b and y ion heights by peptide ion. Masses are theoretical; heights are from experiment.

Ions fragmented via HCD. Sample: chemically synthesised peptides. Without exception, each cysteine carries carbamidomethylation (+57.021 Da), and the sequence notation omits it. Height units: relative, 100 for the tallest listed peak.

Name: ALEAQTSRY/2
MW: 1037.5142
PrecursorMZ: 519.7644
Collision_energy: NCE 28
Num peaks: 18
182.081 3 y1
185.128 57 b2
314.171 21 b3
327.664 3 y5^2+
338.182 4 y2
385.208 8 b4
425.214 16 y3
427.704 4 y7^2+
429.227 2 b8^2+
484.246 6 y8^2+
513.267 2 b5
526.262 41 y4
614.314 1 b6
654.321 43 y5
725.358 73 y6
854.400 100 y7
857.448 3 b8
967.484 2 y8

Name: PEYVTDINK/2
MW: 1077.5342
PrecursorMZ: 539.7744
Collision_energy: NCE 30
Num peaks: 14
147.113 12 y1
227.103 100 b2
261.156 31 y2
345.195 2 y6^2+
374.240 22 y3
390.166 39 b3
489.234 11 b4
590.314 39 y5
689.383 33 y6
705.309 22 b6
818.393 3 b7
852.446 94 y7
932.436 2 b8
981.489 42 y8

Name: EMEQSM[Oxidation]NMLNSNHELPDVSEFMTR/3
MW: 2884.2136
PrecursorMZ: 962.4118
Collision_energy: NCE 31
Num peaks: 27
175.119 13 y1
261.090 15 b2
276.167 4 y2
390.133 4 b3
407.207 4 y3
541.253 3 y9^2+
554.276 13 y4
683.318 3 y5
730.846 6 y12^2+
770.350 19 y6
831.383 4 y14^2+
869.419 37 y7
888.404 11 y15^2+
944.947 14 y16^2+
984.445 8 y8
1010.467 7 y17^2+
1067.488 14 y18^2+
1081.498 100 y9
1141.006 8 y19^2+
1184.522 13 y20^2+
1194.582 30 y10
1313.073 3 y22^2+
1323.625 18 y11
1460.684 8 y12
1574.727 3 y13
1661.759 4 y14
1775.802 4 y15

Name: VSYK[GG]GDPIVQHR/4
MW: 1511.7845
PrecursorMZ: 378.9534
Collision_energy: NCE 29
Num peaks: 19
156.593 1 y2^2+
175.119 18 y1
187.108 8 b2
220.622 1 y3^2+
250.485 4 y6^3+
270.156 6 y4^2+
312.178 16 y2
326.698 4 y5^2+
375.224 38 y6^2+
432.738 1 y7^2+
440.236 51 y3
461.249 5 y8^2+
539.305 100 y4
582.318 3 y9^2+
652.389 18 y5
749.442 18 y6
764.357 2 b6
864.469 1 y7
921.490 3 y8

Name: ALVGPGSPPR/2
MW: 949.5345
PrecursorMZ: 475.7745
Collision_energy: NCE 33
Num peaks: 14
175.119 4 y1
185.128 63 b2
272.172 2 y2
284.197 5 b3
305.669 68 y6^2+
334.180 14 y7^2+
341.218 4 b4
369.224 23 y3
383.714 2 y8^2+
456.257 9 y4
513.278 21 y5
610.331 51 y6
667.352 100 y7
766.421 34 y8

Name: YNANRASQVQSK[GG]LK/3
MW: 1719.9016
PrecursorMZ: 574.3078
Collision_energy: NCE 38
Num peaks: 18
147.113 32 y1
260.197 43 y2
278.114 38 b2
349.151 6 b3
502.335 27 y3
589.367 84 y4
619.295 11 b5
629.865 7 y10^2+
686.886 15 y11^2+
690.332 6 b6
717.425 52 y5
722.405 100 y12^2+
777.364 29 b7
779.426 67 y13^2+
816.494 32 y6
905.422 61 b8
1004.491 10 b9
1102.621 5 y9

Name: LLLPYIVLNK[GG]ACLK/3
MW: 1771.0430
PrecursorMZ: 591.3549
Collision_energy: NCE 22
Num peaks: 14
147.113 1 y1
227.175 41 b2
340.259 13 b3
420.228 2 y3
480.768 3 y7^2+
491.265 3 y4
668.376 2 y10^2+
716.903 100 y11^2+
773.445 100 y12^2+
829.987 11 y13^2+
847.445 3 y6
960.530 4 y7
1059.598 3 y8
1172.682 2 y9

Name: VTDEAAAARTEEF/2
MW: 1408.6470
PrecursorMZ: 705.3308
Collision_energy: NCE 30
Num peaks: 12
201.123 61 b2
316.150 23 b3
445.193 15 b4
516.230 17 b5
587.267 33 b6
752.357 26 y6
823.394 58 y7
894.432 99 y8
965.469 83 y9
1094.511 36 y10
1209.538 100 y11
1310.586 23 y12

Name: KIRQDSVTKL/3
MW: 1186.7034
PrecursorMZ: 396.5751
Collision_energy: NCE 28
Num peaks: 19
132.102 61 y1
260.197 24 y2
263.677 2 b4^2+
321.190 17 b5^2+
361.245 24 y3
364.706 9 b6^2+
398.287 2 b3
414.240 19 b7^2+
460.313 7 y4
464.764 33 b8^2+
473.769 48 y8^2+
528.812 26 b9^2+
530.311 100 y9^2+
547.345 15 y5
641.373 9 b5
728.405 9 b6
827.473 20 b7
928.521 17 b8
946.532 2 y8

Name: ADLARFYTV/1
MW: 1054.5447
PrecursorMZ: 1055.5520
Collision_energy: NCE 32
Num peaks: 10
219.134 2 y2
300.155 9 b3
371.193 5 b4
527.294 13 b5
674.362 3 b6
685.367 3 y5
756.404 3 y6
837.425 3 b7
869.488 100 y7
938.473 4 b8

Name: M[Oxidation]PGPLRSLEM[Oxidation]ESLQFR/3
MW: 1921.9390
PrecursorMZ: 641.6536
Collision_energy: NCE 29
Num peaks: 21
175.119 15 y1
245.095 42 b2
302.117 11 b3
322.187 9 y2
450.246 14 y3
463.724 4 y7^2+
499.260 9 b9^2+
563.330 17 y4
572.778 4 b10^2+
637.299 6 b11^2+
650.362 30 y5
706.354 7 y11^2+
762.896 4 y12^2+
779.405 45 y6
811.422 73 y13^2+
839.933 100 y14^2+
868.471 5 b8
888.459 58 y15^2+
926.440 10 y7
997.514 6 b9
1055.483 5 y8

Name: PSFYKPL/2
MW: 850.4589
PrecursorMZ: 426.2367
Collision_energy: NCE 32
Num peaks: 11
132.102 10 y1
185.092 29 b2
229.155 100 y2
332.160 18 b3
357.250 24 y3
360.689 5 b6^2+
495.224 5 b4
520.313 7 y4
623.319 11 b5
667.381 5 y5
754.413 15 y6